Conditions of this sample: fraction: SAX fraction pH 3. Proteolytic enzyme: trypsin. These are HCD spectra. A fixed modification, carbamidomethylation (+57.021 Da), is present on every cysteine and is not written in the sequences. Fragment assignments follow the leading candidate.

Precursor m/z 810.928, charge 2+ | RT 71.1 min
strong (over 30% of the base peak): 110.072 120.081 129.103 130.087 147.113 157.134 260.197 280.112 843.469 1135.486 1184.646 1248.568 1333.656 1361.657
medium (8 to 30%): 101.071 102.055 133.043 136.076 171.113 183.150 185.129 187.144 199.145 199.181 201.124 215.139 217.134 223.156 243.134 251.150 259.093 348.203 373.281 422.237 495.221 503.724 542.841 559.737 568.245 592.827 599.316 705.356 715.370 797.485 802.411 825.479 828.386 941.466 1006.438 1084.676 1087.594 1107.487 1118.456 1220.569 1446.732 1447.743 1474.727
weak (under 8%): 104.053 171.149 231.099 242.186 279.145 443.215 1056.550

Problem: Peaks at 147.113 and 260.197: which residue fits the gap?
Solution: Observed difference: 113.084. Matching residue: leucine or isoleucine (L/I). Residue mass: 113.084.

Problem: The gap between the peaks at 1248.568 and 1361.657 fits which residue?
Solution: The gap comes to 113.089. The residue that fits is leucine or isoleucine (L/I), residue mass 113.084.

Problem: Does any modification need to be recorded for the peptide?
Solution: None.

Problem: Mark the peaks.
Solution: [(147.113, "y1"), (260.197, "y2"), (373.281, "y3"), (1084.676, "y9"), (542.841, "y9 2+"), (1006.438, "b8"), (503.724, "b8 2+"), (1135.486, "b9"), (568.245, "b9 2+"), (1248.568, "b10"), (1361.657, "b11"), (1474.727, "b12"), (129.103, "y1-H2O"), (130.087, "y1-NH3"), (242.186, "y2-H2O"), (797.485, "y7-H2O"), (1118.456, "b9-NH3"), (559.737, "b9-NH3 2+"), (133.043, "a1"), (280.112, "a2"), (1107.487, "a9"), (1220.569, "a10"), (1333.656, "a11"), (802.411, "p-NH3 2+"), (215.139, "int. EL-CO"), (231.099, "int. EE-CO"), (243.134, "int. EL"), (259.093, "int. EE"), (443.215, "int. AEEL"), (102.055, "imm E"), (120.081, "imm F")]

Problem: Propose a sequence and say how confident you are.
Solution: CFNDLRAEELLLK [0.99]

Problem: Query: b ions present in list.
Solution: b8, b9, b10, b11 and b12.

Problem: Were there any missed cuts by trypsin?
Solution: Yes, 1; the enzyme did not cut after R6.

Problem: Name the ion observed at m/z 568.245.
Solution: Ion b9 2+ is the peak at m/z 568.245: the first 9 residues (CFNDLRAEE), charge 2+.